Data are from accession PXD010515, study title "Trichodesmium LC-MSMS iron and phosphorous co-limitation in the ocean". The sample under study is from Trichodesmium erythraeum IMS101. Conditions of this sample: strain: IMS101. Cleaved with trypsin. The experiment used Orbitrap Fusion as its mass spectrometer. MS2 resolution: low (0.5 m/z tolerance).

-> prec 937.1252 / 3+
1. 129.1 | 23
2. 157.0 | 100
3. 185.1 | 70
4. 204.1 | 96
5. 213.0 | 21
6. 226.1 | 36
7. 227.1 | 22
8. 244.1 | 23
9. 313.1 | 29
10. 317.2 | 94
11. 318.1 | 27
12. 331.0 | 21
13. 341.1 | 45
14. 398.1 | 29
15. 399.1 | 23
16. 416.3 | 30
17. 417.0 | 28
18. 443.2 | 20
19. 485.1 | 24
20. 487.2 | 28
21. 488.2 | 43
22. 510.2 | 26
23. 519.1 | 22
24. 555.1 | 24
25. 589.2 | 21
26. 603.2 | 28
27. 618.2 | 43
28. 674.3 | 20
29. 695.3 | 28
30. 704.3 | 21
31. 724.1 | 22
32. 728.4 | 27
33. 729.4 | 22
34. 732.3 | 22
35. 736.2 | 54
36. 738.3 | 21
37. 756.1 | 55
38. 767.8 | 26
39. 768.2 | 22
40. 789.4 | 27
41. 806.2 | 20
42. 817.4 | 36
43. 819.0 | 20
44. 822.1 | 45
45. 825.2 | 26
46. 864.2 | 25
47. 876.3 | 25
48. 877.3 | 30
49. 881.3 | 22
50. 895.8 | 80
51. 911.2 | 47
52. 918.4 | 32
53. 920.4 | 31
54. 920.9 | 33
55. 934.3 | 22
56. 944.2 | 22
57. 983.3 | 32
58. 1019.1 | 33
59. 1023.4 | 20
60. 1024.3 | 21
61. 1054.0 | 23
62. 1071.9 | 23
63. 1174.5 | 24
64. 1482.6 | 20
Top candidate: ALSDGPQSLTPDKFDTLM(+15.99)EEMAVIGK
Est. probability: 90%
Chemical formula: C121H197N29O43S2; Precursor error: -0.8 ppm; Matched intensity: 31%; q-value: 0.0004; Protein match: 3-deoxy-D-arabinoheptulosonate-7-phosphate synthase (Tery_0171, Q11A11); Residues: 315-340; Observed mass: 2808.354 Da
Annotation:
129.1 y1-H2O
157.0 a2
185.1 b2
204.1 y2
244.1 a3 or y5(2+)
317.2 y3
416.3 y4
487.2 y5
618.2 y6
738.3 b8-H2O
789.4 y21(3+)
876.3 y8
920.9 y16(2+)
1023.4 y9